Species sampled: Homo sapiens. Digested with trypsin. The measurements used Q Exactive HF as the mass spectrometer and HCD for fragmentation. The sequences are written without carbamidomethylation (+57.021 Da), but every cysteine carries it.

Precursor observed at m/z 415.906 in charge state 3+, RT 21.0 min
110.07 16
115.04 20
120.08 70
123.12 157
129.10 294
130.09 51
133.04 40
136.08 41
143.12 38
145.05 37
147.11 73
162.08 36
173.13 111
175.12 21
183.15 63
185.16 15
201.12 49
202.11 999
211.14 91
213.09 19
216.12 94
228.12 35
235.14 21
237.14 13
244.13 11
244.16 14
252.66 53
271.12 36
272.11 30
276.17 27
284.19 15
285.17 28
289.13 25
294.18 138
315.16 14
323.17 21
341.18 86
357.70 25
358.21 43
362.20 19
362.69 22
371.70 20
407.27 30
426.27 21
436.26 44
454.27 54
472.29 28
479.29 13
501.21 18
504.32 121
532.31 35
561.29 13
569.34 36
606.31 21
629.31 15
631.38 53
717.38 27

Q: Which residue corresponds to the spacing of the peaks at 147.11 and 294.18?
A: Measured gap 147.07 versus residue mass 147.07: a match to phenylalanine (F).

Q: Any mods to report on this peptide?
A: Nope.

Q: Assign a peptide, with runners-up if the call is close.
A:
1. CKPDKLPLFK: 0.99

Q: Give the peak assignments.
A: 147.11 -> y1, 294.18 -> y2, 407.27 -> y3, 504.32 -> y4, 252.66 -> y4^2, 479.29 -> y8^2, 289.13 -> b2, 501.21 -> b4, 629.31 -> b5, 315.16 -> b5^2, 371.70 -> b6^2, 129.10 -> y1-H2O, 130.09 -> y1-NH3, 276.17 -> y2-H2O, 271.12 -> b2-H2O, 272.11 -> b2-NH3, 362.69 -> b6-H2O^2, 133.04 -> a1, 341.18 -> internal-KPD, 358.21 -> internal-PLF, 454.27 -> internal-PDKL, 120.08 -> imm F